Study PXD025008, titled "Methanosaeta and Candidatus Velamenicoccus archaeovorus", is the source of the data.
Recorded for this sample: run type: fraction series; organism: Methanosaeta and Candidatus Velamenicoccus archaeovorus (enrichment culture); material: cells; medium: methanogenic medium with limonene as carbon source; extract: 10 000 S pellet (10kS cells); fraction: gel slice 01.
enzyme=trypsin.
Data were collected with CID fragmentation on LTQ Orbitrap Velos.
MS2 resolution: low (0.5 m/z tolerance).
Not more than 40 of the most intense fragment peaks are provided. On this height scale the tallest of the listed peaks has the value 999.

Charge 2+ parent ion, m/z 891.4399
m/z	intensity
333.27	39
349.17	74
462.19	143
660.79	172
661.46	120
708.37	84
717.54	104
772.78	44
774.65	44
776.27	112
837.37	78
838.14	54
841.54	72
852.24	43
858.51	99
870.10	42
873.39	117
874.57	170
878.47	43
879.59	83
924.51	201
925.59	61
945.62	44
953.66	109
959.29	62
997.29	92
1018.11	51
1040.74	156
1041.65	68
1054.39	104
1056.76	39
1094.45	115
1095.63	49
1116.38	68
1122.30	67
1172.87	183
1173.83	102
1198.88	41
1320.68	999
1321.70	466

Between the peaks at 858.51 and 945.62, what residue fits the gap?
For a gap of 87.11, the match is serine (S), with residue mass 87.03.

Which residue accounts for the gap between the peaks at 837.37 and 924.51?
Gap: 87.14 | Match: serine (S) | Residue mass: 87.03

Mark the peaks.
333.27	y3 +ASR
708.37	y6 +FEV
837.37	y7 +E
924.51	y8 +S
1094.45	y10 +GL
1320.68	y12 +PE
660.79	y12 2+
717.54	y13 2+ +L
774.65	y14 2+ +N
349.17	b3 +SFN
462.19	b4 +L
858.51	b8
945.62	b9 +S
841.54	b8-NH3
925.59	y8 13C
1095.63	y10 13C
1321.70	y12 13C

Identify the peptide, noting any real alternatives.
  SFNLPEGLSEFEVASR (very high)